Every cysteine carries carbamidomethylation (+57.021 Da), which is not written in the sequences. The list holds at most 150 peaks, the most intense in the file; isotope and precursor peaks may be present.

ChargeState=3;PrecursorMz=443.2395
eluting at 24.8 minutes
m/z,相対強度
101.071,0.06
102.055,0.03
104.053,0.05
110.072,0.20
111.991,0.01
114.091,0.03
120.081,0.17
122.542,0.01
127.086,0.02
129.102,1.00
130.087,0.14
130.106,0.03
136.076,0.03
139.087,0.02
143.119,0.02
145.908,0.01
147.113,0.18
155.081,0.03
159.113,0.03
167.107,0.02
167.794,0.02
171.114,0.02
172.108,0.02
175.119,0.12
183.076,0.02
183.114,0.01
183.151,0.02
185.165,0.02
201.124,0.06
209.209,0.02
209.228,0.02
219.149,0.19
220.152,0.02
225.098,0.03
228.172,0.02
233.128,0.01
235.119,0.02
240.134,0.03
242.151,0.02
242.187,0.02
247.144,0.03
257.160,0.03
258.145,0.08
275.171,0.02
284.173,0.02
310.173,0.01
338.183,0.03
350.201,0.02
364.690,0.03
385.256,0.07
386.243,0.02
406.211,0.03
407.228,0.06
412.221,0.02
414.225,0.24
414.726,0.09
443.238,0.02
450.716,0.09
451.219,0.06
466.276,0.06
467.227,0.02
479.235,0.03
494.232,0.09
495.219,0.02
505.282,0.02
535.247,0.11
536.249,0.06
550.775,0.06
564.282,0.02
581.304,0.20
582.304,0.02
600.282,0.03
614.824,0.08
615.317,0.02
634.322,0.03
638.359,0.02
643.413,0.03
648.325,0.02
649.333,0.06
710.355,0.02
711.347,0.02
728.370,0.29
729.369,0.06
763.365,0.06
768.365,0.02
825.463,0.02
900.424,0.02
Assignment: VKLSHEEVMQK (prob. 99%)
Formula: C57H98N16O18S
Calculated mass: 1326.6966 Da
Error: +0.1 ppm
Matched intensity: 49%
Cleavages seen: 10 of 10
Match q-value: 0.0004
Source protein: Required for meiotic nuclear division protein 1 homolog (RMND1, Q9NWS8)
Location: 342-352
Annotated peaks:
- 101.071: Imm-Q
- 102.055: Imm-E
- 104.053: Imm-M
- 110.072: Imm-H
- 129.102: y1-H2O+
- 130.087: y1-NH3+
- 130.106: y1-H2O+ M+1
- 147.113: y1+
- 228.172: b2+
- 257.160: y2-H2O+
- 258.145: y2-NH3+
- 275.171: y2+
- 338.183: int(LSH)
- 406.211: y3+
- 412.221: b7++
- 443.238: precursor+++
- 450.716: y7++
- 451.219: y7++ M+1
- 466.276: int(KLSH)
- 467.227: int(LSHE)
- 494.232: y8++
- 495.219: int(HEEV)
- 505.282: y4+
- 550.775: y9++
- 614.824: y10++
- 634.322: y5+
- 763.365: y6+
- 900.424: y7+

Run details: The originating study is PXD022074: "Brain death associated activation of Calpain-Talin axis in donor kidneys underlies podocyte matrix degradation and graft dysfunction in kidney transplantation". The analysed material came from Homo sapiens. Protein cleavage by trypsin. The peptides were measured on Q Exactive HF.